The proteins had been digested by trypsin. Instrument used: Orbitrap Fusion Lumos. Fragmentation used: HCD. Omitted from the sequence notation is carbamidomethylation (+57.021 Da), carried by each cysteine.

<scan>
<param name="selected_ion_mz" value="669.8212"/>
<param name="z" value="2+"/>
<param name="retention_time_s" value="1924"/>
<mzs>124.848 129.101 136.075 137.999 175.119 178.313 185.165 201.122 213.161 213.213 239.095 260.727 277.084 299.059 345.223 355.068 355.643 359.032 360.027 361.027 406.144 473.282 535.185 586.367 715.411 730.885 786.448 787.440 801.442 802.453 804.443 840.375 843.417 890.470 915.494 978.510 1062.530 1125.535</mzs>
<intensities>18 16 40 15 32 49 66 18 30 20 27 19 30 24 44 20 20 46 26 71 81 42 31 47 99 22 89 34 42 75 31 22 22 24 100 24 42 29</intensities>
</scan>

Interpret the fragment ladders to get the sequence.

The precursor is at m/z 669.8212, its charge is 2+, and its neutral mass is 1337.628 Da.

With water plus a proton (19.018) as the starting point, the y ladder from the C-terminus reads:
y1 175.119: +156.101 = R
y3 345.223: +170.104 = possibly A + V, or G + L/I (order not shown)
y4 473.282: +128.059 = Q
y5 586.367: +113.085 = L/I
y6 715.411: +129.044 = E
y7 786.448: +71.037 = A
y8 915.494: +129.046 = E
y9 1062.530: +147.036 = M(+15.99)
How far from the last y ion to MH+? 276.11 = possibly E + F (order not shown)

From these steps alone: <276.11>M[+15.9949]EAELQ<170.104>R. Mass does not tell L from I, so L stands for either.

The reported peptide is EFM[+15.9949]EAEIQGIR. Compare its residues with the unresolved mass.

EF accounts for the 276.11 gap (calc. 276.111).
GI accounts for the 170.104 gap (calc. 170.106).
Peptide mass: 1337.629 Da (calculated).

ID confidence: high, 99%
Fragment annotation:
- y1, 175.119
- y3, 345.223
- y4, 473.282
- y5, 586.367
- y6, 715.411
- y7, 786.448
- y8, 915.494
- y9, 1062.530
- b3-H2O, 406.144
- b4-H2O, 535.185
- int(M[+15.9949]E), 277.084